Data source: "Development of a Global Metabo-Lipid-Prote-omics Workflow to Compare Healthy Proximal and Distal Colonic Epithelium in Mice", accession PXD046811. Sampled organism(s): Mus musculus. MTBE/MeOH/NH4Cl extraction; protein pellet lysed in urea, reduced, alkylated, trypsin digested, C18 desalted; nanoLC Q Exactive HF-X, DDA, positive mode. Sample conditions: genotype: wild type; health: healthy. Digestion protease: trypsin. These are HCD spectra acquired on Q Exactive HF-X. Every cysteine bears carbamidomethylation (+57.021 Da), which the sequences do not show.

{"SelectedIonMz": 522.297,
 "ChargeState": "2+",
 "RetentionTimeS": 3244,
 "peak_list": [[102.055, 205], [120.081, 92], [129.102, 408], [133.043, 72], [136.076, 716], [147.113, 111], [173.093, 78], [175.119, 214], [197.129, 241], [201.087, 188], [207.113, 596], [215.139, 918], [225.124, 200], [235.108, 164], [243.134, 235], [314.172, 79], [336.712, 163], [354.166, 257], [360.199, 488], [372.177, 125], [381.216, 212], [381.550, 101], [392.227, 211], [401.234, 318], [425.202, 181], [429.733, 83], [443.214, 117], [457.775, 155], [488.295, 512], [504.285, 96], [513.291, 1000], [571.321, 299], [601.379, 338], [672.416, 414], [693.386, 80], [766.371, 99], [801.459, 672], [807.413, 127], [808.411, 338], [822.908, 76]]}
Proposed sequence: EIEALKGQR
Confidence: 0.99
Modifications: none; Chemical formula: C44H78N14O15; Calculated mass: 1042.5771 Da; Share of listed intensity explained: 64%; Cleavages seen: 7 of 8; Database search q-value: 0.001; Source protein: Keratin, type II cytoskeletal 8 (Krt8, P11679); Protein's organism: Mus musculus; Cleavage: one end was not made by the enzyme
Ions assigned: 102.055 a1, 173.093 internal EA-CO, 175.119 y1, 201.087 internal EA, 215.139 a2, 225.124 b2-H2O, 243.134 b2, 314.172 internal IEA, 336.712 y6 2+, 354.166 b3-H2O, 360.199 y3, 372.177 b3, 392.227 y7-H2O 2+, 401.234 y7 2+, 425.202 b4-H2O, 443.214 b4, 457.775 y8 2+, 488.295 y4, 513.291 prec-H2O 2+, 601.379 y5, 672.416 y6, 801.459 y7